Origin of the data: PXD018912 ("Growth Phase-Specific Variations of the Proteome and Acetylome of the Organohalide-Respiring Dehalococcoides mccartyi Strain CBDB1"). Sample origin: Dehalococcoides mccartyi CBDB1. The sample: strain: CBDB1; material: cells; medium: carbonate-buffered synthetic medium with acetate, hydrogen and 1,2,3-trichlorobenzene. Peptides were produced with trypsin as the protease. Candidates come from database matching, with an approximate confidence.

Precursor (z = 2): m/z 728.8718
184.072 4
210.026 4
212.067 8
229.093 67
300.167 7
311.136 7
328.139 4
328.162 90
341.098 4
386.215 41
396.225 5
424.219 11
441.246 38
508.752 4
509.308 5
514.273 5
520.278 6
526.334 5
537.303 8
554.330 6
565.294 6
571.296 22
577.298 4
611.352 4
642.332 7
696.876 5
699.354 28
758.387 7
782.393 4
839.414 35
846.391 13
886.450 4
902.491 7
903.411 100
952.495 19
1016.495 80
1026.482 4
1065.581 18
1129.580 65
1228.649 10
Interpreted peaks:
  386.215 y3 +PNR
  514.273 y4 +Q
  571.296 y5 +G
  642.332 y6 +A
  699.354 y7 +G
  846.391 y8 +M[+15.9949]
  903.411 y9 +G
  1016.495 y10 +L
  508.752 y10 2+
  1129.580 y11 +L
  565.294 y11 2+
  1228.649 y12 +V
  229.093 b2 +NN
  328.162 b3 +V
  441.246 b4 +L
  554.330 b5 +L
  611.352 b6 +G
  758.387 b7 +M[+15.9949]
  886.450 b9 +GA
  782.393 y8-CH4SO
  839.414 y9-CH4SO
  952.495 y10-CH4SO
  1065.581 y11-CH4SO
  212.067 b2-NH3
  311.136 b3-NH3
  424.219 b4-NH3
  537.303 b5-NH3
  300.167 a3
  526.334 a5
  696.876 p-CH4SO 2+
Proposed peptides: {"NNVLLGM[+15.9949]GAGQPNR": 0.99}
Modifications: oxidation on M7
Precursor mass error: +2.6 ppm
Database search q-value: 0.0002
Protein match: Bifunctional purine biosynthesis protein PurH (purH, A0A916KNN0)
Protein positions: 424-437
Organism: Dehalococcoides mccartyi